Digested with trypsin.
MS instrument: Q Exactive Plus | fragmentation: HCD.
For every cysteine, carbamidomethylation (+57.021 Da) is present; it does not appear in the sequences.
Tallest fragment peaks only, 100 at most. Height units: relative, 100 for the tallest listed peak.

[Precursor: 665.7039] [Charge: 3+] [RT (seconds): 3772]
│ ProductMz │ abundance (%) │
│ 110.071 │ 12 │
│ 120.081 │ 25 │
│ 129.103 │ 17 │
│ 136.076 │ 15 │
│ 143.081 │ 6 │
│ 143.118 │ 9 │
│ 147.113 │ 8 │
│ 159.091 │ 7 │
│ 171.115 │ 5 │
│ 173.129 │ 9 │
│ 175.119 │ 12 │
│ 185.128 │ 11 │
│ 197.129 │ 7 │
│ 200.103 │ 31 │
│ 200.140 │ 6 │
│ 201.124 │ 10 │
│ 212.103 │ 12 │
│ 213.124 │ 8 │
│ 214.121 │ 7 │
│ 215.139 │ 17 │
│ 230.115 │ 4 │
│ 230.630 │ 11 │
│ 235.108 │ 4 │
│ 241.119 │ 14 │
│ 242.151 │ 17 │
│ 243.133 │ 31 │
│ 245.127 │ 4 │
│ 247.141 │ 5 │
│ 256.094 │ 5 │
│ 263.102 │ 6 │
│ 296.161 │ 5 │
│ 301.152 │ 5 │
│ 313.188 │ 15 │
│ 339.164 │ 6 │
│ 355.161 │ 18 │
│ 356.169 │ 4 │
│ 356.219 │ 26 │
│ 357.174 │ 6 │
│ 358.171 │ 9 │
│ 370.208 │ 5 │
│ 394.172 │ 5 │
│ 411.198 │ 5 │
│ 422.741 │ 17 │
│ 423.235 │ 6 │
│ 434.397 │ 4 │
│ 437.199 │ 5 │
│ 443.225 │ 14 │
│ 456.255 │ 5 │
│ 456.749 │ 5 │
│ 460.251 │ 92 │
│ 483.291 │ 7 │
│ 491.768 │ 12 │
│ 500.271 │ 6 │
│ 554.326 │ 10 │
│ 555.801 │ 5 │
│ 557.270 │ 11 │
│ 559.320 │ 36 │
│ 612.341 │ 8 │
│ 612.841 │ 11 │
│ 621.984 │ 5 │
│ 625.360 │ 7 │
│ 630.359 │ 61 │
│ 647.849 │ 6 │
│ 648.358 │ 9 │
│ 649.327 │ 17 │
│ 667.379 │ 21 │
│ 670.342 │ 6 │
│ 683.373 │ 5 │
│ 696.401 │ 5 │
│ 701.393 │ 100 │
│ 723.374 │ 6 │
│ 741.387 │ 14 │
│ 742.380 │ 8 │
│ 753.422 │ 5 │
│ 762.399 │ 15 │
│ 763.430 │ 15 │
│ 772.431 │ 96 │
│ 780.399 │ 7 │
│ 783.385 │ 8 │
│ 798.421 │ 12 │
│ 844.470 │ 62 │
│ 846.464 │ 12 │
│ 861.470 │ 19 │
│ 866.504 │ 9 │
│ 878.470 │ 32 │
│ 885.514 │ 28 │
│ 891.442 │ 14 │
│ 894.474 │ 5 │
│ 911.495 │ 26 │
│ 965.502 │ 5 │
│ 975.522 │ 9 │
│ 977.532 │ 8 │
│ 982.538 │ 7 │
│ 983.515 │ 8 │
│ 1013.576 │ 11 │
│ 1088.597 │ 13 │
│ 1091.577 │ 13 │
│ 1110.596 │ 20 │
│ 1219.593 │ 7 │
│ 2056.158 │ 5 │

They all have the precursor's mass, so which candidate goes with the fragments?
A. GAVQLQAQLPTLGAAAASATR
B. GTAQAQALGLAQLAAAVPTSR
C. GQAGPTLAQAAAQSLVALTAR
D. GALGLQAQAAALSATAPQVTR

Answer: B
b and y ions with a match: 1 for A, 17 for B, 2 for C and 3 for D.

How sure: 0.99
Peak assignments: 175.119 = y1 | 460.251 = y4 | 230.630 = y4(2+) | 559.320 = y5 | 630.359 = y6 | 701.393 = y7 | 772.431 = y8 | 885.514 = y9 | 1013.576 = y10 | 230.115 = b3 | 358.171 = b4 | 557.270 = b6 | 741.387 = b8 | 798.421 = b9 | 911.495 = b10 | 982.538 = b11 | 1110.596 = b12 | 245.127 = y2-17 | 443.225 = y4-17 | 612.341 = y6-18 | 683.373 = y7-18 | 212.103 = b3-18 | 411.198 = b5-18 | 723.374 = b8-18 | 780.399 = b9-18 | 894.474 = b10-17 | 965.502 = b11-17 | 143.081 = AA internal | 143.118 = LG-28 internal | 171.115 = LG internal | 185.128 = AL internal | 197.129 = VP internal | 200.103 = AQ internal | 214.121 = AAA internal | 242.151 = QL internal | 301.152 = TAQ internal | 313.188 = QAL internal | 370.208 = QALG internal